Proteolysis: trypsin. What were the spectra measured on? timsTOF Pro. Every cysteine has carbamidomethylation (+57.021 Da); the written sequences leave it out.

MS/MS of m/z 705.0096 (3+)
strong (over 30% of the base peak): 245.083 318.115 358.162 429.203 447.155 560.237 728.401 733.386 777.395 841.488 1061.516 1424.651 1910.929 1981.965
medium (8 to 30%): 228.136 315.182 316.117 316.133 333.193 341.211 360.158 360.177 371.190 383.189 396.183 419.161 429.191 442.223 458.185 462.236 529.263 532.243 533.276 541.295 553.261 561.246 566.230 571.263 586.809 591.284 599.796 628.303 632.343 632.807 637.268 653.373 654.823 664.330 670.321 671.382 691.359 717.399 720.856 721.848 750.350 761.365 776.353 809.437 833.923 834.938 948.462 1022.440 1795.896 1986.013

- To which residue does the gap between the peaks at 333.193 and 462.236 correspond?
  With a residue mass of 129.043, glutamate (E) matches the gap of 129.043.

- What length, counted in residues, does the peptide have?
  Length: 20 residues.

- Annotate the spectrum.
  y2 at 333.193; y3 at 462.236; y4 at 533.276; y5 at 632.343; y6 at 733.386; y10 at 1061.516; y11++ at 599.796; y12++ at 628.303; y14++ at 720.856; y15++ at 777.395; y16++ at 833.923; y17 at 1795.896; y18 at 1910.929; y19 at 1981.965; b3 at 318.115; b4 at 447.155; b5 at 560.237; y2-H2O at 315.182; y11-NH3++ at 591.284; y13-H2O++ at 654.823; b11-H2O++ at 553.261; a4 at 419.161; a5 at 532.243; IN internal at 228.136; DEL internal at 358.162

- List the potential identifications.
  MADELINAGHADAATVAEWK - near certain, 99%